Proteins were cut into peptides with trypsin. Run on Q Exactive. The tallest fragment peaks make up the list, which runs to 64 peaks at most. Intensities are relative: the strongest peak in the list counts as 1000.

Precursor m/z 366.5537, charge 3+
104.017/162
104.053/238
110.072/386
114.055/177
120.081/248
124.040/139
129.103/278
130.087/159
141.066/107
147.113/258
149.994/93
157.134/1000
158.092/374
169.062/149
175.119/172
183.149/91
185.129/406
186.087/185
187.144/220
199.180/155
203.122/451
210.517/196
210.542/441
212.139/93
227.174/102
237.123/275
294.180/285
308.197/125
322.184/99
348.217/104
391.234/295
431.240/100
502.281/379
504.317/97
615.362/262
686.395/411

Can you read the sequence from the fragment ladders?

The precursor at m/z 366.5537, charge 3+, has a neutral mass of 1096.639 Da.

y ladder as read from the C-terminus, with water plus a proton (19.018) as the base:
y1 147.113: +128.095 = K
y2 294.180: +147.067 = F
y3 431.240: +137.060 = H
y4 502.281: +71.041 = A
y5 615.362: +113.081 = L/I
y6 686.395: +71.033 = A
Step from the last y ion to MH+: 411.25 = a stretch that the mass alone does not identify

Reading, N- to C-terminus: <411.25>ALAHFK (unresolved stretches are given as masses). I and L are not distinguished.

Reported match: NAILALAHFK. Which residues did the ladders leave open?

- NAIL: calculated 411.248, observed 411.25
Total: 1096.639 Da calculated, 1096.639 Da from the precursor.

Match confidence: 0.99
Peak annotations:
110.07 imm H
120.08 imm F
129.10 y1-18
130.09 y1-17
147.11 y1
158.09 a2
169.06 b2-17
186.09 b2
294.18 y2
431.24 y3
502.28 y4
615.36 y5
686.40 y6